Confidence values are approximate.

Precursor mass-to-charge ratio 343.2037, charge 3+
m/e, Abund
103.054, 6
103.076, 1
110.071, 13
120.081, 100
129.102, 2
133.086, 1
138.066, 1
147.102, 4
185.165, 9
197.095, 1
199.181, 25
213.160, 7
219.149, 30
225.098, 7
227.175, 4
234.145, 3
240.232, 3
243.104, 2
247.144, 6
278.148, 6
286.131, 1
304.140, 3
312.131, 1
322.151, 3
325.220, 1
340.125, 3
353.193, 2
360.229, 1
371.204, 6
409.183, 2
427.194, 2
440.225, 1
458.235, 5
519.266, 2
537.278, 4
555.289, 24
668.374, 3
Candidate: FVLLPSHSK
Probability correct: 99%
Chemical formula: C49H78N12O12 | Matched intensity: 90% | Backbone bonds with an ion: 6 of 8 | Source protein: Serpin B12 (SERPINB12, Q96P63) | Taxon: Homo sapiens | Order taken from the database: F1-V2, S8-K9
Labelled peaks: 110.07 imm. H, 120.08 imm. F, 129.10 y(1)-H2O, 185.17 int. VL-CO, 199.18 int. LL-CO, 213.16 int. VL, 219.15 a(2), 225.10 int. SH, 227.18 int. LL, 234.15 y(2), 247.14 b(2), 278.15 y(5) 2+, 304.14 int. PSH-H2O, 312.13 int. SHS, 322.15 int. PSH, 353.19 y(3)-H2O, 360.23 b(3), 371.20 y(3), 409.18 int. PSHS, 440.23 y(4)-H2O, 458.24 y(4), 537.28 y(5)-H2O, 555.29 y(5), 668.37 y(6)

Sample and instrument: The sample material stems from Homo sapiens. The study evaluates tape stripping of the stratum corneum as a non-invasive way to profile the skin proteome in actinic keratosis. Tape strips from lesional and normal skin of five patients were analysed by label-free LC-MS/MS, each in two technical replicate injections. The sample: material: skin stratum corneum (tape strip); clinical group: normal skin. The digesting enzyme was trypsin. Measured on Q Exactive (HCD).